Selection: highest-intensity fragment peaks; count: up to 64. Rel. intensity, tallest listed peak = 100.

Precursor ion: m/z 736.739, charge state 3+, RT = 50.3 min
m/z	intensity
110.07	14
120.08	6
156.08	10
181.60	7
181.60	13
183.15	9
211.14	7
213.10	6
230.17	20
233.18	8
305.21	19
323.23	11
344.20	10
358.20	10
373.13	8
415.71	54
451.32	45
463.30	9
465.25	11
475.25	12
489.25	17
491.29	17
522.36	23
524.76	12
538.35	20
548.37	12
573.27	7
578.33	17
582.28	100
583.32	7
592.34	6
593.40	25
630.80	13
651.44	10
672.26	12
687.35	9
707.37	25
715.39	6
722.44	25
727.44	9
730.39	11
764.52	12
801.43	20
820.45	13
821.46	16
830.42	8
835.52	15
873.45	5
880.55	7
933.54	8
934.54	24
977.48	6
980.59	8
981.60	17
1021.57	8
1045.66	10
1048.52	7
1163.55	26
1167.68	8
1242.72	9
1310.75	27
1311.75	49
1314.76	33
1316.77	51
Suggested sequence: (tmtpro)-C(cam)LHDFADPLLEAAK(tmtpro) 99%
Calculated monoisotopic mass: 2207.1906 Da | Matched intensity: 47% | Bond coverage: 13 of 13 | From protein: Ceramide synthase 5 (Cers5, Q9D6K9) | Specificity: one end was not made by the enzyme | Order not fixed by the main ion series: none
Ions assigned: y1 = 451.32; y2 = 522.36; y3 = 593.40; y4 = 722.44; y5 = 835.52; y7 = 1045.66; b1 = 465.25; b2 = 578.33; b3 = 715.39; b3++ = 358.20; b4 = 830.42; b4++ = 415.71; b5 = 977.48; b5++ = 489.25; b6 = 1048.52; b6++ = 524.76; b7 = 1163.55; b7++ = 582.28; b8++ = 630.80; b9++ = 687.35; b7-H2O++ = 573.27; internal PL-CO = 183.15; internal PL = 211.14; H immonium = 110.07; F immonium = 120.08; whole tag = 305.21

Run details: Sample source (organism): Mus musculus. Experimental condition: multiplex: pooled TMTpro-16plex channels of mixed experimental conditions. Digest: trypsin. Instrument: Orbitrap Eclipse (fragmentation by HCD).